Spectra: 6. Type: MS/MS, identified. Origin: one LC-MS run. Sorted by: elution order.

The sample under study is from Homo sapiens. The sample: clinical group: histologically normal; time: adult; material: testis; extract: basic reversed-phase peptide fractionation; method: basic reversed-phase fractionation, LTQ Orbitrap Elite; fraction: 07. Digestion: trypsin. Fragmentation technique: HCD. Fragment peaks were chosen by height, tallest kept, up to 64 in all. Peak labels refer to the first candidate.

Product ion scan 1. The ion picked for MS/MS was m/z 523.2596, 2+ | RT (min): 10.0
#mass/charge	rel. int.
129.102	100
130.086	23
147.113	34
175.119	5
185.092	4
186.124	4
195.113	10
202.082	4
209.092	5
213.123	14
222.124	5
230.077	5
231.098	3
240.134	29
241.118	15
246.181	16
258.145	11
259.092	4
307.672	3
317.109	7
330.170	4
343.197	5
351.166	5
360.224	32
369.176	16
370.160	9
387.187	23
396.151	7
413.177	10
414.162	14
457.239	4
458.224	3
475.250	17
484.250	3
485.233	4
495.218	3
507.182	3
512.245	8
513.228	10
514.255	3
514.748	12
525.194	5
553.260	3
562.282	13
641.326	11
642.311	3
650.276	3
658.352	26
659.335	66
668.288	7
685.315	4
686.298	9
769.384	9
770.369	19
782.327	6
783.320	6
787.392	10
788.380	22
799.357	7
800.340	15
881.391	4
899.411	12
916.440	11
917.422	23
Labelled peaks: 147.113 -> y(1) +K; 246.181 -> y(2) +V; 360.224 -> y(3) +N; 475.250 -> y(4) +N(deam); 562.282 -> y(5) +S; 659.335 -> y(6) +P; 330.170 -> y(6) 2+; 788.380 -> y(7) +E; 917.422 -> y(8) +E; 258.145 -> b(2) +KE; 387.187 -> b(3) +E; 686.298 -> b(6) +PSN(deam); 800.340 -> b(7) +N; 899.411 -> b(8) +V; 129.102 -> y(1)-H2O; 130.086 -> y(1)-NH3; 343.197 -> y(3)-NH3; 457.239 -> y(4)-H2O; 458.224 -> y(4)-NH3; 641.326 -> y(6)-H2O; 642.311 -> y(6)-NH3; 770.369 -> y(7)-H2O; 240.134 -> b(2)-H2O; 241.118 -> b(2)-NH3; 369.176 -> b(3)-H2O; 370.160 -> b(3)-NH3; 553.260 -> b(5)-H2O; 668.288 -> b(6)-H2O; 782.327 -> b(7)-H2O; 783.320 -> b(7)-NH3; 514.255 -> parent-H2O 2+; 514.748 -> parent-NH3 2+; 185.092 -> int(PS); 202.082 -> int(N(deam)N-CO); 230.077 -> int(N(deam)N); 231.098 -> int(EE-CO); 259.092 -> int(EE); 317.109 -> int(SN(deam)N); 414.162 -> int(PSN(deam)N); 513.228 -> int(PSN(deam)NV)
ID: KEEPSN(deam)NVK, almost certain
Matched intensity: 79%
Cleavages seen: 8 of 8

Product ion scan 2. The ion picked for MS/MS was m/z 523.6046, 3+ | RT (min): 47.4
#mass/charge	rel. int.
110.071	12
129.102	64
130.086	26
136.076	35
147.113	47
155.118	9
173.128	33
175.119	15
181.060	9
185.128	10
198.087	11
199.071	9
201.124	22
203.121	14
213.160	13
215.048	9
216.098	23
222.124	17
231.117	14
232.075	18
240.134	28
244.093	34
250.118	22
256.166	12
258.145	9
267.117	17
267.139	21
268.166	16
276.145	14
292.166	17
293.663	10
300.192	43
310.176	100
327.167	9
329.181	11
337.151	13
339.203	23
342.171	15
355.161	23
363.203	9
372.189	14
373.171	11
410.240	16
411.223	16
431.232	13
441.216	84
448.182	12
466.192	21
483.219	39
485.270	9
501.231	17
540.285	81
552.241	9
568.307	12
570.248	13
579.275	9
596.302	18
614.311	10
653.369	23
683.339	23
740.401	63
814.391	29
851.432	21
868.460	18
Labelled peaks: 147.113 -> y(1) +K; 310.176 -> y(2) +Y; 441.216 -> y(3) +M; 540.285 -> y(4) +V; 653.369 -> y(5) +I; 740.401 -> y(6) +S; 868.460 -> y(7) +Q; 258.145 -> b(2) +EK; 373.171 -> b(3) +D; 501.231 -> b(4) +Q; 614.311 -> b(5) +L; 129.102 -> y(1)-H2O; 130.086 -> y(1)-NH3; 292.166 -> y(2)-H2O; 851.432 -> y(7)-NH3; 240.134 -> b(2)-H2O; 355.161 -> b(3)-H2O; 483.219 -> b(4)-H2O; 596.302 -> b(5)-H2O; 683.339 -> b(6)-H2O; 342.171 -> b(6)-H2O 2+; 173.128 -> int(LS-CO); 198.087 -> int(SQ-H2O); 201.124 -> int(LS); 203.121 -> int(VM-CO); 213.160 -> int(IV); 216.098 -> int(SQ); 231.117 -> int(VM); 244.093 -> int(DQ); 300.192 -> int(SIV); 329.181 -> int(QLS); 372.189 -> int(KDQ); 431.232 -> int(SIVM); 485.270 -> int(KDQL); 136.076 -> immonium Y
ID: EKDQLSQSIVMYK, almost certain
Matched intensity: 71%
Cleavages seen: 11 of 12

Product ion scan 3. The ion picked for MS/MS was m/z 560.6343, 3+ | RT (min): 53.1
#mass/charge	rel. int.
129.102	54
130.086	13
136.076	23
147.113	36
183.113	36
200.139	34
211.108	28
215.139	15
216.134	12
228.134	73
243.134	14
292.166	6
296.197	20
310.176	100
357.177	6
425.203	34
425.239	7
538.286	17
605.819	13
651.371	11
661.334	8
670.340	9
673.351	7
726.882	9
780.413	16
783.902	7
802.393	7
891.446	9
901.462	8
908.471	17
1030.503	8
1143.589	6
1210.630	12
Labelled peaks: 147.113 -> y(1) +K; 310.176 -> y(2) +Y; 425.203 -> y(3) +D; 538.286 -> y(4) +I; 651.371 -> y(5) +L; 780.413 -> y(6) +E; 908.471 -> y(7) +Q; 1210.630 -> y(10) +SSK; 605.819 -> y(10) 2+; 670.340 -> y(11) 2+ +E; 726.882 -> y(12) 2+ +L; 783.902 -> y(13) 2+ +N; 228.134 -> b(2) +LN; 129.102 -> y(1)-H2O; 130.086 -> y(1)-NH3; 292.166 -> y(2)-H2O; 891.446 -> y(7)-NH3; 661.334 -> y(11)-H2O 2+; 211.108 -> b(2)-NH3; 200.139 -> a(2); 215.139 -> int(LE-CO); 216.134 -> int(SK); 243.134 -> int(LE); 357.177 -> int(NLE); 136.076 -> immonium Y
ID: LNLESSKQELIDYK, almost certain
Matched intensity: 85%
Cleavages seen: 11 of 13

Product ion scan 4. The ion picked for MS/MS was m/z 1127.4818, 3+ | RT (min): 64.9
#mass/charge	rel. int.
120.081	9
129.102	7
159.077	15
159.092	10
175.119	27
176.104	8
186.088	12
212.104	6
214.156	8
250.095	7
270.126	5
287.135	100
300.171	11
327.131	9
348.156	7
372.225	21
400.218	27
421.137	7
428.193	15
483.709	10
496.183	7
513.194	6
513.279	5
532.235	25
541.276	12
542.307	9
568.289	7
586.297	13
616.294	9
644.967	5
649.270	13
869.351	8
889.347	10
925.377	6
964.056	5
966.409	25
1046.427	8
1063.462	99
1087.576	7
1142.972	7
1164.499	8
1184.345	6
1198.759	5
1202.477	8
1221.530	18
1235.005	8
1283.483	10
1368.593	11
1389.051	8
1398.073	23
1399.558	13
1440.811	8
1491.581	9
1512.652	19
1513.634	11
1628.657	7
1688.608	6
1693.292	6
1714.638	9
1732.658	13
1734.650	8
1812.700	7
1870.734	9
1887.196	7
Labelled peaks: 175.119 -> y(1) +R; 649.270 -> y(6); 869.351 -> y(8) +GY; 966.409 -> y(9) +P; 483.709 -> y(9) 2+; 1063.462 -> y(10) +P; 532.235 -> y(10) 2+; 1164.499 -> y(11) +T; 1221.530 -> y(12) +G; 1368.593 -> y(13) +F; 1512.652 -> y(15) +GS; 1235.005 -> y(25) 2+; 1398.073 -> y(28) 2+ +PND; 159.077 -> b(2) +TG; 287.135 -> b(3) +Q; 400.218 -> b(4) +I; 586.297 -> b(5) +W; 1046.427 -> y(10)-NH3; 1389.051 -> y(28)-H2O 2+; 568.289 -> b(5)-H2O; 372.225 -> a(4); 186.088 -> int(GQ); 212.104 -> int(PN); 300.171 -> int(IW); 327.131 -> int(PND); 513.194 -> int(PNDGE); 120.081 -> immonium F; 159.092 -> immonium W
ID: TGQIWPNDGEGAFHGDADGSFGTPPGYGC(cam)AADR, highly likely
Matched intensity: 66%
Cleavages seen: 14 of 32

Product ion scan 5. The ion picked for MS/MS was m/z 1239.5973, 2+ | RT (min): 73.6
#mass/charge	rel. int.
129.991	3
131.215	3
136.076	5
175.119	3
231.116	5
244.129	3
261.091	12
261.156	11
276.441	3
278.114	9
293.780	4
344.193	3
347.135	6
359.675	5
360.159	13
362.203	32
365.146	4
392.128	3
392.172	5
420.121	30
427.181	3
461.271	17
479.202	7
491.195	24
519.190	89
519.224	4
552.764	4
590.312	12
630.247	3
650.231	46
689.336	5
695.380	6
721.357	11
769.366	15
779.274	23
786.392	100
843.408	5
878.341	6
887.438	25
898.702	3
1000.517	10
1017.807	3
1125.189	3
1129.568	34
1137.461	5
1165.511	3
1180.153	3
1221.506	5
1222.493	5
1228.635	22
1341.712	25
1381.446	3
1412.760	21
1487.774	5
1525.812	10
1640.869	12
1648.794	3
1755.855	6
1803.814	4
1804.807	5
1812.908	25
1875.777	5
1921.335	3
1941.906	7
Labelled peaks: 175.119 -> y(1) +R; 392.172 -> y(3) +C(cam)G; 479.202 -> y(4) +S; 689.336 -> y(6) +PI; 786.392 -> y(7) +P; 887.438 -> y(8) +T; 1000.517 -> y(9) +I; 1129.568 -> y(10) +E; 1228.635 -> y(11) +V; 1341.712 -> y(12) +L; 1412.760 -> y(13) +A; 1640.869 -> y(15) +DI; 1812.908 -> y(17) +GN(deam); 278.114 -> b(2) +YN; 365.146 -> b(3) +S; 1137.461 -> b(11); 769.366 -> y(7)-NH3; 261.091 -> b(2)-NH3; 347.135 -> b(3)-H2O; 519.224 -> b(5)-H2O; 136.076 -> immonium Y
ID: YNSATEGN(deam)DIALVEITPPISC(cam)GR, almost certain
Matched intensity: 44%
Cleavages seen: 15 of 22

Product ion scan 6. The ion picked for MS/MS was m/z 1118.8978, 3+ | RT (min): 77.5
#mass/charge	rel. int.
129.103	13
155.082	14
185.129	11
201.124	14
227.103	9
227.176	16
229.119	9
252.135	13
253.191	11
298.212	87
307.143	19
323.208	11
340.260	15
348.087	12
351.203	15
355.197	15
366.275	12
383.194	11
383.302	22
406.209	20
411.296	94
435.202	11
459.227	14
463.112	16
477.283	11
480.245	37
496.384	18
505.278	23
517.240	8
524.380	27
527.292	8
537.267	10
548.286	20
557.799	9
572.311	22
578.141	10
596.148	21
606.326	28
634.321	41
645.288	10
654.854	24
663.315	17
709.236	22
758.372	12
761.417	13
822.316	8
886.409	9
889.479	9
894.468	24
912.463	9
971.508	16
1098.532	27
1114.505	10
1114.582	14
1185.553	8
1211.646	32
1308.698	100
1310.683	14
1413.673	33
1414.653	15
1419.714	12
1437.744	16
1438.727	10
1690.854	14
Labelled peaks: 307.143 -> y(2) +C(cam)K; 435.202 -> y(3) +Q; 548.286 -> y(4) +I; 663.315 -> y(5) +D; 889.479 -> y(7) +LL; 1114.582 -> y(9) +PQ; 557.799 -> y(9) 2+; 1211.646 -> y(10) +P; 606.326 -> y(10) 2+; 1308.698 -> y(11) +P; 654.854 -> y(11) 2+; 1437.744 -> y(12) +E; 894.468 -> y(16) 2+; 971.508 -> y(18) 2+ +PG; 229.119 -> b(2) +DI; 886.409 -> b(8); 1413.673 -> b(13); 129.103 -> y(1)-H2O; 1419.714 -> y(12)-H2O; 201.124 -> a(2); 252.135 -> int(PGP); 351.203 -> int(PPGV); 355.197 -> int(PEK); 383.194 -> int(PGVE); 406.209 -> int(PGPPG); 480.245 -> int(PPGVE); 505.278 -> int(PGPPGV)
ID: DISPEKSELDLGEPGPPGVEPPPQLLDIQC(cam)K, almost certain
Matched intensity: 45%
Cleavages seen: 13 of 30